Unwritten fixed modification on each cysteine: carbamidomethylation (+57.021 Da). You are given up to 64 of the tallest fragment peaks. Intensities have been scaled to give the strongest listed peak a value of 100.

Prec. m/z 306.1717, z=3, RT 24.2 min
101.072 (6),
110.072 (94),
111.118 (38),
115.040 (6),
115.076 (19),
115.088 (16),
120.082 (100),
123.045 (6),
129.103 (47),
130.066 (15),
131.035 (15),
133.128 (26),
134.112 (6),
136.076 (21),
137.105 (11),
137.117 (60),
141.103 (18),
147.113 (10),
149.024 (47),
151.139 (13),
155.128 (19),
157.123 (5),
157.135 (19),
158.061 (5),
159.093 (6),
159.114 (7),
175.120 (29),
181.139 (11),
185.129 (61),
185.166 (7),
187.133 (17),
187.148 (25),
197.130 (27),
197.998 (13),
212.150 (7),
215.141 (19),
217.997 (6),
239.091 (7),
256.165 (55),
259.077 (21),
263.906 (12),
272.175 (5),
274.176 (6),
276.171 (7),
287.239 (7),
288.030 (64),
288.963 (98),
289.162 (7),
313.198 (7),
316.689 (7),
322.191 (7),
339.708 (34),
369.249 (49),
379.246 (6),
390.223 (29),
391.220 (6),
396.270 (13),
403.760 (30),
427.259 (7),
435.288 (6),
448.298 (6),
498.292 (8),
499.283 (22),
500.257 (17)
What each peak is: 175.120 [y1 +R], 272.175 [y2 +P], 390.223 [y7 2+], 110.072 [immonium H]
Potential peptides:
1. HPALQ[Deamidated]PPR [speculative]
Precursor neutral mass: 915.493 Da

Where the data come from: The biological source of the sample is Homo sapiens. Sample conditions: extract: whole proteome; method: triplex SILAC (light/medium/heavy), basic reversed-phase fractionation, Q Exactive; silac mix: light DMSO, medium lenalidomide 1 uM, heavy lenalidomide 10 uM; fraction: 24. Proteolysis was carried out with trypsin. Fragmentation mode: HCD.